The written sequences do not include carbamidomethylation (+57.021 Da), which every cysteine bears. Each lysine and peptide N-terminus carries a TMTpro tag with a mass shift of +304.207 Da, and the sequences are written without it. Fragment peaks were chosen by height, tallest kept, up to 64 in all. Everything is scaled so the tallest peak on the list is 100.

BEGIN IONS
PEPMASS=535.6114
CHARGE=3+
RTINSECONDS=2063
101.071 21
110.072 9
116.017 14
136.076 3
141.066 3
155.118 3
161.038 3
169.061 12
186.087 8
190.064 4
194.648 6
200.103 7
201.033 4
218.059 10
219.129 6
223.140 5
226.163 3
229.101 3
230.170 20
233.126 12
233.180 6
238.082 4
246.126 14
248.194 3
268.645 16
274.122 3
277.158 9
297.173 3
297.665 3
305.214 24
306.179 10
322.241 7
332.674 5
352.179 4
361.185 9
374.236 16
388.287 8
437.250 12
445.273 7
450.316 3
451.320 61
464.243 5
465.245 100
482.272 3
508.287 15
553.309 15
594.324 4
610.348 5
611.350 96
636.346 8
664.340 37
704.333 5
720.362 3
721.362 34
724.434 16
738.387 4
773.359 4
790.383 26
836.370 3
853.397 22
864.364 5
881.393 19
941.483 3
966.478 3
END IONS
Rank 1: CAQGCICK
Confidence: 99%
Chemical formula: C53[13C]14H115N15[15N]4O19S3
Monoisotopic mass: 1603.8130 Da
Intensity explained: 67%
Backbone bonds with an ion: 6 of 7
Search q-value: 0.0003
Neutral mass: 1603.812 Da
Ions assigned: imm(Q) = 101.071, int QG = 186.087, int GC-CO = 190.064, int AQ = 200.103, int GC = 218.059, y1²⁺ = 226.163, int CI-CO = 246.126, int CI = 274.122, y2-NH3²⁺ = 297.665, intact tag = 305.214, y2²⁺ = 306.179, a1 = 437.250, y1 = 451.320, b1 = 465.245, a2 = 508.287, y2-NH3 = 594.324, y2 = 611.350, a3 = 636.346, b3 = 664.340, b4-NH3 = 704.333, b4 = 721.362, y3 = 724.434, a5 = 853.397, b5-NH3 = 864.364, b5 = 881.393, y5 = 941.483

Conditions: The sample under study is from Homo sapiens. The sample: strain: PC3; fraction: 12. Proteins were subjected to digestion with trypsin. Acquisition: HCD on Q Exactive.